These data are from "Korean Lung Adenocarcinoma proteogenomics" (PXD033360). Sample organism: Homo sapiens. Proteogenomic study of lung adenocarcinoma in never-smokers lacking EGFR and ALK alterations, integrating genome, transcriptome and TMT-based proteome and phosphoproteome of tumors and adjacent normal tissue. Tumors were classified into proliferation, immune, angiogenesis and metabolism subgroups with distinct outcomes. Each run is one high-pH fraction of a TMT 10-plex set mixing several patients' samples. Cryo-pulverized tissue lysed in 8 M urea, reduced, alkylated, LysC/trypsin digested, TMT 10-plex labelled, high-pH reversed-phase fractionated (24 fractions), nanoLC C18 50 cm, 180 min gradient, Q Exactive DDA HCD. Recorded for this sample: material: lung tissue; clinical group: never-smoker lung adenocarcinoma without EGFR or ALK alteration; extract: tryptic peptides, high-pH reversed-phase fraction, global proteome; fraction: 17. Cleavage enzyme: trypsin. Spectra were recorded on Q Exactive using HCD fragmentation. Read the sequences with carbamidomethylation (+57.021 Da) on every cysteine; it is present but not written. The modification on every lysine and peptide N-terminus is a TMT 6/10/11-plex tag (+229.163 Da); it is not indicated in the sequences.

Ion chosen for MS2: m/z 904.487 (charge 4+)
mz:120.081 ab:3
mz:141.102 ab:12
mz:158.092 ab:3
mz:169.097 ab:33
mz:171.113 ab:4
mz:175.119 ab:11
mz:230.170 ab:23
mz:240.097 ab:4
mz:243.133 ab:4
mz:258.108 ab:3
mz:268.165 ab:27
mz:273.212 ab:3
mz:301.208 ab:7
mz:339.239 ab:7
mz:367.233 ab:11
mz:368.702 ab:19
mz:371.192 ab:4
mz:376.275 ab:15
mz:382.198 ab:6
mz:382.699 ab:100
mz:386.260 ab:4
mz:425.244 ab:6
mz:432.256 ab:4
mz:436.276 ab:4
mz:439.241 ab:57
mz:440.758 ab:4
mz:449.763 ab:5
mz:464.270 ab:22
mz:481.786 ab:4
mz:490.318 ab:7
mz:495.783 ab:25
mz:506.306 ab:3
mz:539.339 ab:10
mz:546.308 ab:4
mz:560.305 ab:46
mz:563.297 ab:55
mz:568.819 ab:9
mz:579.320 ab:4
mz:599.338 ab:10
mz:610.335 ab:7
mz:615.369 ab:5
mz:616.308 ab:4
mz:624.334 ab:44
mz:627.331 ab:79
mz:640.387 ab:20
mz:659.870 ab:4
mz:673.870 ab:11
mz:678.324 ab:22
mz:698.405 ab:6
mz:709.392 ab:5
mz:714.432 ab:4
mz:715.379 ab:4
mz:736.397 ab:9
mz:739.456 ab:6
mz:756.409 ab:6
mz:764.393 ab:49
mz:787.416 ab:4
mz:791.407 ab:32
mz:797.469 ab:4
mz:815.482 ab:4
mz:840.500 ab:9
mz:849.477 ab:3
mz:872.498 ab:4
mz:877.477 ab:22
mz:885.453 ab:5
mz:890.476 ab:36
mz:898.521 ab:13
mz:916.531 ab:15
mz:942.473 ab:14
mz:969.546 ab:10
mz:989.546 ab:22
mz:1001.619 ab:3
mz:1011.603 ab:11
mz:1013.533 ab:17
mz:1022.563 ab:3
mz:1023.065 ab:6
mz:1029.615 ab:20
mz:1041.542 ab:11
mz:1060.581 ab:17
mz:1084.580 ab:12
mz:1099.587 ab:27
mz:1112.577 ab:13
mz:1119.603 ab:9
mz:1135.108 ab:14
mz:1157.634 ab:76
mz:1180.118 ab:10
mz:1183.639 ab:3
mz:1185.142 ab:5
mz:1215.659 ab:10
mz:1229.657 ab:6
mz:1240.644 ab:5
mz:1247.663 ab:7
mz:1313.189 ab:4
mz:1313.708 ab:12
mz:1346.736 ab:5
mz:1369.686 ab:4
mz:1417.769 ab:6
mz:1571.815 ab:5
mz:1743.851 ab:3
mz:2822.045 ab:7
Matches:
- AYYHLLEQVAPKGDEEGVPAVVIDMSGLR 99%
Theoretical neutral mass: 3613.9220 Da; Backbone bonds with an ion: 22 of 28; Species: Homo sapiens; Measured neutral mass: 3613.919 Da; Order not fixed by the main ion series: P11-K12, G13-D14, E15-G17, S26-L28
Marked peaks:
y1 +R	175.12
y4 +SGL	432.26
y5 +M	563.30
y6 +D	678.32
y7 +I	791.41
y8 +V	890.48
y9 +V	989.55
y10 +A	1060.58
y11 +P	1157.63
y11^2+	579.32
y15	1571.82
y17 +GD	1743.85
y19^2+ +PK	1099.59
y20^2+ +A	1135.11
y23^2+ +EQV	1313.19
b1 +A	301.21
b2 +Y	464.27
b3 +Y	627.33
b4 +H	764.39
b4^2+	382.70
b5 +L	877.48
b5^2+	439.24
b6^2+ +L	495.78
b7 +E	1119.60
b7^2+	560.31
b8 +Q	1247.66
b8^2+	624.33
b9 +V	1346.74
b9^2+	673.87
b10 +A	1417.77
b10^2+	709.39
b14^2+	1022.56
b17^2+ +EEG	1180.12
b18^2+ +V	1229.66
y1-17	158.09
a1	273.21
a2	436.28
a3	599.34
a4	736.40
a5	849.48
AP-28 internal	141.10
AP internal	169.10
VA internal	171.11
EQ-18 internal	240.10
LE internal	243.13
EQ internal	258.11
VAP internal	268.17
VPAV internal	367.23
LEQ internal	371.19
PKGDE internal	756.41
PKGDEE internal	885.45
tag ion	230.17
b14^2+ isotope	1023.07
Likely also present: LGQSVTTIPTVGFNVETVTYK (3+), giving y1 376.28, y2 539.34, b4 615.37, y3 640.39, b5 714.43, y4 739.46, b6 815.48, y5 840.50, b7 916.53, y6 969.55, b8 1029.62